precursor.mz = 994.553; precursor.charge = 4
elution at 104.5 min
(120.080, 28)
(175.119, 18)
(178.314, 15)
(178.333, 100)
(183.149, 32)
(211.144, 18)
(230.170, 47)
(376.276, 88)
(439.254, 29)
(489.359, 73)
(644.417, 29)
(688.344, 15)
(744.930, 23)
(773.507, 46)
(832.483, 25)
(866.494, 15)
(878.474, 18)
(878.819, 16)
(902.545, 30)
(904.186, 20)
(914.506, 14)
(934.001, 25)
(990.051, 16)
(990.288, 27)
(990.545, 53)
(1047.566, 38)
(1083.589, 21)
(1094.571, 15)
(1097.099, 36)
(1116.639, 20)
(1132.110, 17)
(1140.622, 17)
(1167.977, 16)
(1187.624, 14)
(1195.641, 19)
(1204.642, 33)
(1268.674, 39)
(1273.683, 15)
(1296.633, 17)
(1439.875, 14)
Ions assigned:
376.276 → y1
489.359 → y2
773.507 → y5
902.545 → y6
1116.639 → y8
1439.875 → y11
644.417 → b4
832.483 → b6
1094.571 → b8
1296.633 → b10
934.001 → b13++
990.545 → b14++
1047.566 → b15++
1097.099 → b16++
1140.622 → b17++
1204.642 → b18++
1268.674 → b19++
1132.110 → b17-NH3++
1195.641 → b18-H2O++
990.051 → precursor-H2O++++
990.288 → precursor-NH3++++
183.149 → internal-PL-CO
211.144 → internal-PL
439.254 → internal-PLLD
120.080 → F immonium
230.170 → tag ion
Candidate sequences:
- (tmt)-TSLIGMFDSDVNK(tmt)LNVSQQPLLDVEGNLIK(tmt) (confidence 99%)
Calculated monoisotopic mass: 3974.2007 Da | Matched intensity: 72% | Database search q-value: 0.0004 | Neutral mass: 3974.183 Da | Stretches of unproven order: T1-I4, G5-M6, F7-D8, S9-D10, V11-K13, P20-L22, D23-V24, G26-L28

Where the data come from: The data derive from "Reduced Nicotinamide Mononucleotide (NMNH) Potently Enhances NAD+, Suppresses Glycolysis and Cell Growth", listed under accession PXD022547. Sampled organism(s): Homo sapiens. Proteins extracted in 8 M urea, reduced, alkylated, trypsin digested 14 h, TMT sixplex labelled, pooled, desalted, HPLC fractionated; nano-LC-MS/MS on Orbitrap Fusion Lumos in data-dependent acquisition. Sample details: material: cultured cells. Peptides were generated by digestion with trypsin. Spectra from Orbitrap Fusion Lumos, fragmentation method HCD.